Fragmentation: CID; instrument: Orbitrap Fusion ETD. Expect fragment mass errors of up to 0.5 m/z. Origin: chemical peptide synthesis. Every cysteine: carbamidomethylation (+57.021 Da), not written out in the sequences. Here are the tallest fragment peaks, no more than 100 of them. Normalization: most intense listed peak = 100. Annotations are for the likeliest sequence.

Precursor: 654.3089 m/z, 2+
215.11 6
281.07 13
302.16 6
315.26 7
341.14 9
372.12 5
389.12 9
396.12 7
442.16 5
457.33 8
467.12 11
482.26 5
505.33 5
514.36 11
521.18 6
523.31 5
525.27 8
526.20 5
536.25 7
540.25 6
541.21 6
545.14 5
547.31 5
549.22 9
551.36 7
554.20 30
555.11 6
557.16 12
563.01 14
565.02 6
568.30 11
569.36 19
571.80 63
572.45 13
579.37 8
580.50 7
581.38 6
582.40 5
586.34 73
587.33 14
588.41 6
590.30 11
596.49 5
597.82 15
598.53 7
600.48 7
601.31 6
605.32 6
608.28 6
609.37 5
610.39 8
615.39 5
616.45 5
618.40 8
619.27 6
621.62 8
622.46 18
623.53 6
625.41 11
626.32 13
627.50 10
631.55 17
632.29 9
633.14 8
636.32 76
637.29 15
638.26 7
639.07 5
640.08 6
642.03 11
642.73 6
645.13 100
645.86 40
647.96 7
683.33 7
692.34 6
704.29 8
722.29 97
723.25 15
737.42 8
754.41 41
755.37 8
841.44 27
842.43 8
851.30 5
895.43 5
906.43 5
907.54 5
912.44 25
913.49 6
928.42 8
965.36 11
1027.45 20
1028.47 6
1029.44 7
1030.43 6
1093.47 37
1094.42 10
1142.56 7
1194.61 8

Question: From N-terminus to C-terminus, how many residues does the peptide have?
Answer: 12 residues.

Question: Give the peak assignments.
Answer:
281.07 y2
396.12 y3
467.12 y4
554.20 y5
722.29 y7
851.30 y8
965.36 y9
1093.47 y10
1194.61 y11
597.82 y11(2+)
215.11 b2
457.33 b4
586.34 b5
683.33 b6
754.41 b7
841.44 b8
912.44 b9
1027.45 b10
514.36 b10(2+)
1142.56 b11
571.80 b11(2+)
536.25 y5-H2O
704.29 y7-H2O
568.30 b5-H2O
569.36 b5-NH3
737.42 b7-NH3
895.43 b9-NH3
315.26 a3
645.13 prec-H2O(2+)
555.11 y5+i
587.33 b5+i
723.25 y7+i
755.37 b7+i
842.43 b8+i
913.49 b9+i
1028.47 b10+i
1094.42 y10+i

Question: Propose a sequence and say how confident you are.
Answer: ITKNEPASADDF
Certainty: confident

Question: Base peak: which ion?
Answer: m/z 645.13: prec-H2O(2+), the whole peptide after loss of water.